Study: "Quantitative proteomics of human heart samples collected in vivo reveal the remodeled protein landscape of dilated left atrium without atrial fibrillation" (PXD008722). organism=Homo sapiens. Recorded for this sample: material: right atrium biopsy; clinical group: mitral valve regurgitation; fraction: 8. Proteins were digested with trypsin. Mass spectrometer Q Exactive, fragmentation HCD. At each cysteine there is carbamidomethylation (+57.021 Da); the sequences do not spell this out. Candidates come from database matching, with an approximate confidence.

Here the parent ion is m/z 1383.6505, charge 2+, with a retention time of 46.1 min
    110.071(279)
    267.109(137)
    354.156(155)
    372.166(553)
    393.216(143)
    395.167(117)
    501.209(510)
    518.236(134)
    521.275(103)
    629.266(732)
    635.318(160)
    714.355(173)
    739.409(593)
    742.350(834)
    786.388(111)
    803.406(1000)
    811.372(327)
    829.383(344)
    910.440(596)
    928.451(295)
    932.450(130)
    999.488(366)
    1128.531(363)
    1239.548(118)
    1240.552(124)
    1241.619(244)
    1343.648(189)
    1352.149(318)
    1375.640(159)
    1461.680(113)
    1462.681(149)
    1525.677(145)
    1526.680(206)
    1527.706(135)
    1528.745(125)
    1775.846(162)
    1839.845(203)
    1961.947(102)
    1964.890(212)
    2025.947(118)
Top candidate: AYHEQLSVAEITNACFEPANQM(+15.99)VK
Match confidence: 99%
Theoretical neutral mass: 2765.2789 Da; Precursor error: +2.7 ppm; Intensity explained: 83%; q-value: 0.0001; Residues whose order the peaks leave open: A1-H3, T12-A14, C15-F16, P18-A19, M22-K24
Fragment matches: y3 = 393.216 | y4 = 521.275 | y5 = 635.318 | y7 = 803.406 | y8 = 932.450 | y10 = 1239.548 | y13 = 1525.677 | b3 = 372.166 | b4 = 501.209 | b5 = 629.266 | b6 = 742.350 | b7 = 829.383 | b8 = 928.451 | b9 = 999.488 | b10 = 1128.531 | b11 = 1241.619 | y7-64 = 739.409 | y7-17 = 786.388 | y13-64 = 1461.680 | b3-18 = 354.156 | b7-18 = 811.372 | b8-18 = 910.440 | a6 = 714.355 | int. HE = 267.109 | int. HEQ = 395.167 | imm H = 110.071 | y10 isotope = 1240.552 | y13-64 isotope = 1462.681 | y13 isotope = 1526.680